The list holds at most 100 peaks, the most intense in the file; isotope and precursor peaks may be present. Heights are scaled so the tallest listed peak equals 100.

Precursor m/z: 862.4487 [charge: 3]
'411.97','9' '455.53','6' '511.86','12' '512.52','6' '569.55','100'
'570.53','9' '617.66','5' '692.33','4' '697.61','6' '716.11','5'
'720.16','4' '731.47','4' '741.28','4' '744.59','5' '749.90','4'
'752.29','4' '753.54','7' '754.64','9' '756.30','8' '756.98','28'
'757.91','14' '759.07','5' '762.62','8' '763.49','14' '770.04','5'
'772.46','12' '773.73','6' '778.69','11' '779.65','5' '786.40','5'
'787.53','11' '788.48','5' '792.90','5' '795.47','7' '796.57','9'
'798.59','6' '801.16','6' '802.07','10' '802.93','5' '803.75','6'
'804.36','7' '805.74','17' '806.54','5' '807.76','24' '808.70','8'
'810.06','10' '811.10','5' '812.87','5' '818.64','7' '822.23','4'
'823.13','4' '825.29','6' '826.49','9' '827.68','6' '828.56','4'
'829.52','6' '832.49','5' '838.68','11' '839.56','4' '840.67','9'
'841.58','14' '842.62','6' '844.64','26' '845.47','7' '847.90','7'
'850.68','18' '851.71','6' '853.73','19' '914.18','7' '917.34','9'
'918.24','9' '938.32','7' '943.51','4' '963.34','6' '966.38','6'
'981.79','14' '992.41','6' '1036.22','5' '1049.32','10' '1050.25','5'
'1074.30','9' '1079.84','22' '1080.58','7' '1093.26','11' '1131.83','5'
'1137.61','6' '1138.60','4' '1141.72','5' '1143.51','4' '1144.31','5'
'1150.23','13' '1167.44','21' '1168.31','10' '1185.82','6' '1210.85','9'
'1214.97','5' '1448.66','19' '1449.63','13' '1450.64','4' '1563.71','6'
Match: RLRSPVISIDPPSSTVQQGQDASF
How sure: 99%
Modified residues: none | Calculated mass: 2584.3245 Da | Precursor error: -0.1 ppm | Cleavages seen: 12 of 23 | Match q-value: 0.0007 | From protein: Basement membrane-specific heparan sulfate proteoglycan core protein (HSPG2, P98160) | Residues: 3018-3041
Identified fragments: b7++ at 411.97; b9++ at 511.86; b10++ or b16+++ at 569.55; y7 at 752.29; b14++ at 753.54; b22+++ at 778.69; b23+++ at 807.76; b16-H2O++ at 844.64; b16++ at 853.73; b17++ at 917.34; b18++ at 981.79; b20++ at 1074.30; y10 at 1080.58; b21++ at 1131.83; b10 at 1137.61; b10 iso1 at 1138.60; y11 at 1167.44; y11 iso1 at 1168.31; b23++ at 1210.85; y14 at 1448.66; y14 iso1 at 1449.63; y15 at 1563.71

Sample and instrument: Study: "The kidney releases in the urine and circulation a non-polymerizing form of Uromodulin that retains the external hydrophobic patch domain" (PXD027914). Sample organism: Homo sapiens. Recorded for this sample: method: Orbitrap Fusion Lumos, chymotrypsin digest, CID. The protein sample was treated with chymotrypsin for digestion. MS2 fragmentation method: CID. Expect fragment mass errors of up to 0.5 m/z.